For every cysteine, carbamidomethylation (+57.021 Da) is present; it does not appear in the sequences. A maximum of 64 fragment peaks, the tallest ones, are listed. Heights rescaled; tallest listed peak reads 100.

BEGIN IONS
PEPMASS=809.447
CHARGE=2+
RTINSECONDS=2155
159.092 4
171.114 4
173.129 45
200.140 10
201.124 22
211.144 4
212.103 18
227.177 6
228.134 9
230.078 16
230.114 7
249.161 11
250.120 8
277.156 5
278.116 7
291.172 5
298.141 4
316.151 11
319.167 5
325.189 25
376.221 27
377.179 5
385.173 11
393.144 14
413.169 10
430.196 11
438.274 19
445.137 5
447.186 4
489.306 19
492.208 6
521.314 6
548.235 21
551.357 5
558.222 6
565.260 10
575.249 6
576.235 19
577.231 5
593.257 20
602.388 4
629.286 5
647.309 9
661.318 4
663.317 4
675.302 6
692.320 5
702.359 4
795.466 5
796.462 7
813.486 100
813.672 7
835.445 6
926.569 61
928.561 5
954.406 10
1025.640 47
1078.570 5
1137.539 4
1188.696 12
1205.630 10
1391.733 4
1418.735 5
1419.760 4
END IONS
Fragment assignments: a2 (173.129); int NI-CO (200.140); b2 (201.124); int LP (211.144); int PN (212.103); int II (227.177); int NI (228.134); int DN (230.078); int TQ (230.114); int NY-CO (250.120); int NY (278.116); b3-H2O (298.141); b3 (316.151); int LPN (325.189); y3 (376.221); int DNY (393.144); b4-NH3 (413.169); b4 (430.196); int LPNI (438.274); y4 (489.306); int DNYV (492.208); a5 (565.260); b5-H2O (575.249); b5-NH3 (576.235); b5 (593.257); y5 (602.388); b6-NH3 (675.302); b6 (692.320); y7-NH3 (796.462); y7 (813.486); y8 (926.569); y9 (1025.640); y10 (1188.696)
Assignment: SLDNYVLPNIITQK
How sure: high
PTMs: none; Matched intensity: 76%; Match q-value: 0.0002; Precursor neutral mass: 1616.879 Da

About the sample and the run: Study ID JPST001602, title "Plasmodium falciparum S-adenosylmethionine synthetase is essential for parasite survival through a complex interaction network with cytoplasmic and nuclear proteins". Recorded for this sample: organism: Plasmodium falciparum; strain: NF54; extract: streptavidin pull-down of biotinylated proteins; method: nanoLC-MS/MS Orbitrap Exploris 480 DDA positive mode. Enzyme: trypsin. The fragments were produced by HCD.